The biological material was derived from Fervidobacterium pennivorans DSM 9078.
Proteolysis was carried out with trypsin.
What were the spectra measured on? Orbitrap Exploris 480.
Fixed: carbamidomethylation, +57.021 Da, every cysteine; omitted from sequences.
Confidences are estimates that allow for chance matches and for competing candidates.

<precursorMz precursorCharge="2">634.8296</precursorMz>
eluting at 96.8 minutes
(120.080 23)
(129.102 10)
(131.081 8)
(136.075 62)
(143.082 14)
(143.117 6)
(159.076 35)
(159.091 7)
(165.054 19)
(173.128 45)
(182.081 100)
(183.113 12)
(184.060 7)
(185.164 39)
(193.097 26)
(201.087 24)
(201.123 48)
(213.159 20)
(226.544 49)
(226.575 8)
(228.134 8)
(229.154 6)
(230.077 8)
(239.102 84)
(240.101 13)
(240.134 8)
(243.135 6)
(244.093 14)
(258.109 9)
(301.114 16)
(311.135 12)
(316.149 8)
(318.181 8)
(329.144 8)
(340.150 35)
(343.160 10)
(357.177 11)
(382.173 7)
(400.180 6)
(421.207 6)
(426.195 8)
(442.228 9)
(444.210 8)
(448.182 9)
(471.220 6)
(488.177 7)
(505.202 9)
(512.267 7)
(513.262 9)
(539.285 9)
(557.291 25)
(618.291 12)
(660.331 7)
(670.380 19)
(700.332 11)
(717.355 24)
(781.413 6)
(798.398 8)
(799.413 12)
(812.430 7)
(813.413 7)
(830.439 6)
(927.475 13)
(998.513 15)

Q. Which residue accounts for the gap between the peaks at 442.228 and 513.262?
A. Observed difference: 71.034. Matching residue: alanine (A). Residue mass: 71.037.

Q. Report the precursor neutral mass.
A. It is 1267.645 Da, since (m/z − 1.00728) × 2 gives that value.

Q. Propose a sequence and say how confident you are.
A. {"VINDAFGIVTGY": "99%"}

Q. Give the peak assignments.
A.
120.08  imm(F)
131.08  internal TG-CO
136.08  imm(Y)
159.08  internal TG
173.13  internal VT-CO
182.08  y1+
183.11  internal VT-H2O
185.16  a2+
201.12  internal VT
213.16  b2+
228.13  internal IN
230.08  internal ND
239.10  y2+
301.11  internal NDA
318.18  internal FGI
340.15  y3+
343.16  internal IND
421.21  y4-H2O+
442.23  b4+
448.18  internal NDAF
513.26  b5+
660.33  b6+
700.33  b7-NH3+
717.36  b7+
812.43  b8-H2O+
813.41  b8-NH3+
830.44  b8+

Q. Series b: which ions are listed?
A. b2, b4, b5, b6, b7 and b8.

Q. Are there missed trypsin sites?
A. No, none.

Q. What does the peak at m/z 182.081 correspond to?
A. The annotation at m/z 182.081 is y1+, which stands for the last residue (Y), charge 1+.

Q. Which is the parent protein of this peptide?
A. Glyceraldehyde-3-phosphate dehydrogenase (Ferpe_0274, H9UA72), residues 161 to 172.